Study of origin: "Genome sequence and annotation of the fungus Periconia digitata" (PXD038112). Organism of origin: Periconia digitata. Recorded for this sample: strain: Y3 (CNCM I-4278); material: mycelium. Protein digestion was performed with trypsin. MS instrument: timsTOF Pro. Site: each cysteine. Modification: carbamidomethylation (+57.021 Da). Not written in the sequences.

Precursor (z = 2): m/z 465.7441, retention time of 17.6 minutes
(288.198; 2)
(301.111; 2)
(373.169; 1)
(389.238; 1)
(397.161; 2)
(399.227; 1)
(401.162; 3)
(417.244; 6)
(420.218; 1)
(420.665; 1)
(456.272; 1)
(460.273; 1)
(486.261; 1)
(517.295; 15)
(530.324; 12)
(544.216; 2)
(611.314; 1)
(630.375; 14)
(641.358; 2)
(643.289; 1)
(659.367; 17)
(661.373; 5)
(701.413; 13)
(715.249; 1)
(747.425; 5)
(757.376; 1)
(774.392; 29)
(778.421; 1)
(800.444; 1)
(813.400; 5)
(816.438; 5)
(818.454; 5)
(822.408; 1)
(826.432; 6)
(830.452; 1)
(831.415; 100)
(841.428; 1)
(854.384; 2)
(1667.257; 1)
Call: NDALGALEK
Assignment confidence: 99%
Modified residues: none
Elemental formula: C39H67N11O15
Calculated mass: 929.4818 Da
Precursor error: -8.8 ppm
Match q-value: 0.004
Observed mass: 929.474 Da
Assignments:
b(3) 301.111
y(3) 389.238
y(4) 460.273
y(5) 517.295
y(6) 630.375
y(7) 701.413
y(8) 816.438
Probable second peptide in the scan: VGDEIEIR/2 at m/z 465.75, with y(2) 288.198, b(4) 401.162, y(3) 417.244, y(4) 530.324, b(6) 643.289, y(5) 659.367, y(6) 774.392, y(7) 831.415